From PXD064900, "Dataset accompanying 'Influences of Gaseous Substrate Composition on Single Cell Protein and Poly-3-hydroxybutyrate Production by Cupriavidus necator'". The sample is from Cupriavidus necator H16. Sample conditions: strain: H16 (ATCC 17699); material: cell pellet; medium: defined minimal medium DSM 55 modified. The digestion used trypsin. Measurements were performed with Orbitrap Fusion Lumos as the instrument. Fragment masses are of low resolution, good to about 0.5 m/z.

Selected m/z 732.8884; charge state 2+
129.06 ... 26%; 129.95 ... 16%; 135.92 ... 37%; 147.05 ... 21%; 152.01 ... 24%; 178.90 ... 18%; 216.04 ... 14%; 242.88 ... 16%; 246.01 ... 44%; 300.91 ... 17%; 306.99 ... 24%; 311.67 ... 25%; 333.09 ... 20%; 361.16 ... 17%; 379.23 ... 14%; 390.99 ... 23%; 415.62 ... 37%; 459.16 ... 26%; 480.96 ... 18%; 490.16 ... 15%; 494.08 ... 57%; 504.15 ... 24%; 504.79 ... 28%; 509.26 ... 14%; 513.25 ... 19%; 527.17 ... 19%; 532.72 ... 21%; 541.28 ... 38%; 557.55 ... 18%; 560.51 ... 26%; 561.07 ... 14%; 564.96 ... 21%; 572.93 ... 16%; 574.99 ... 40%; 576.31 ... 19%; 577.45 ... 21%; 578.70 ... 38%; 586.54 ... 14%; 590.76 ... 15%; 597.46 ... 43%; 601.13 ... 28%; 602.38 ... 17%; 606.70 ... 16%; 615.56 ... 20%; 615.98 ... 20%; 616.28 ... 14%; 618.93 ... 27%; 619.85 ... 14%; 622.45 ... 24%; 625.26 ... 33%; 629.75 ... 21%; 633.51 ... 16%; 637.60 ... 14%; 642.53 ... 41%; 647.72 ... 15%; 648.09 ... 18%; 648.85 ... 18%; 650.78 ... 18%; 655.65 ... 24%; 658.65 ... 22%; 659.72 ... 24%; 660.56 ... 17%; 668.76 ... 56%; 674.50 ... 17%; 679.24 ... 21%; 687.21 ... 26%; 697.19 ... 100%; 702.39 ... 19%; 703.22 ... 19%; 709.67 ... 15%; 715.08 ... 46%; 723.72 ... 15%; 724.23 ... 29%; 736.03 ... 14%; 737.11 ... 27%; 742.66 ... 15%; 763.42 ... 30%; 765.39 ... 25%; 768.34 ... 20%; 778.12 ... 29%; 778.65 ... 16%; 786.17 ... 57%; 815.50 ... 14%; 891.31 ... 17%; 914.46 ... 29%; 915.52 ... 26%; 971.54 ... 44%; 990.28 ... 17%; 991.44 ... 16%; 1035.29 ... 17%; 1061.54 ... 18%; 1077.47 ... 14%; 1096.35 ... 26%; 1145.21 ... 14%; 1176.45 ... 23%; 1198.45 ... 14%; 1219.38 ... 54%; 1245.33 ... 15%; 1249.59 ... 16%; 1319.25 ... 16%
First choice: AGSYDGKVLDAAAVK
Confidence: very high
Formula: C64H105N17O22; Calculated monoisotopic mass: 1463.7620 Da; Precursor mass error: +0.2 ppm; Cleavages seen: 13 of 14; From protein: Large ribosomal subunit protein uL10 (rplJ, Q0K604); Species: Cupriavidus necator; Precursor neutral mass: 1463.762 Da
Peaks accounted for:
mz,ion
697.19,y14++
494.08,b5
786.17,y8
668.76,y13++
1219.38,b13
246.01,y2
971.54,y10
135.92,immonium Y
625.26,y12++
778.12,b8
914.46,y9
129.06,b2 or y1-H2O
687.21,y7
459.16,y5
679.24,b7
147.05,y1
768.34,y8-H2O
361.16,b4-H2O
891.31,b9
1249.59,y12
723.72,prec-H2O++
1077.47,b11
379.23,b4
216.04,b3